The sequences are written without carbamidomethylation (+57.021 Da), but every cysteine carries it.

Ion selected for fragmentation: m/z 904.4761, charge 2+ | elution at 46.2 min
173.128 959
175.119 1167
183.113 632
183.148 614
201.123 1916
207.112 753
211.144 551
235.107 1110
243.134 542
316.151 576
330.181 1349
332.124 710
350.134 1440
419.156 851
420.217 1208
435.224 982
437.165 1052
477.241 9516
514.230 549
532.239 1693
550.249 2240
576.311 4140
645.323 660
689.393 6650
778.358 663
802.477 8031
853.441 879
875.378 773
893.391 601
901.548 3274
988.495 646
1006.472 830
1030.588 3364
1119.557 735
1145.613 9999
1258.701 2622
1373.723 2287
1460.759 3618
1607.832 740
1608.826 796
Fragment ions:
m/z 175.119: y(1)
m/z 420.217: y(4)
m/z 477.241: y(5)
m/z 576.311: y(6)
m/z 689.393: y(7)
m/z 802.477: y(8)
m/z 901.548: y(9)
m/z 1030.588: y(10)
m/z 1145.613: y(11)
m/z 1258.701: y(12)
m/z 1373.723: y(13)
m/z 1460.759: y(14)
m/z 1607.832: y(15)
m/z 201.123: b(2)
m/z 435.224: b(4)
m/z 550.249: b(5)
m/z 778.358: b(7)
m/z 1006.472: b(9)
m/z 1119.557: b(10)
m/z 183.113: b(2)-H2O
m/z 330.181: b(3)-H2O
m/z 532.239: b(5)-H2O
m/z 645.323: b(6)-H2O
m/z 173.128: a(2)
m/z 207.112: int(SF-CO)
m/z 235.107: int(SF)
m/z 316.151: int(SDI)
m/z 332.124: int(FSD-H2O)
m/z 350.134: int(FSD)
m/z 437.165: int(SFSD)
m/z 1608.826: y(15) iso1
Top candidate: LSFSDIDEVILVGGSTR (0.99)
Modified residues: none
Theoretical neutral mass: 1806.9363 Da
Share of listed intensity explained: 93%
Bond coverage: 13 of 16
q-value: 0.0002

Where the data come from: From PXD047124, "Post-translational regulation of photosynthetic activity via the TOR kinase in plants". Sample species: Nicotiana benthamiana. Conditions of this sample: material: leaf; treatment: biotin labelling; time: 2 h; extract: streptavidin enrichment of biotinylated proteins. Protein digestion was performed with trypsin. The peptide ions were fragmented by HCD; the mass spectrometer was Q Exactive.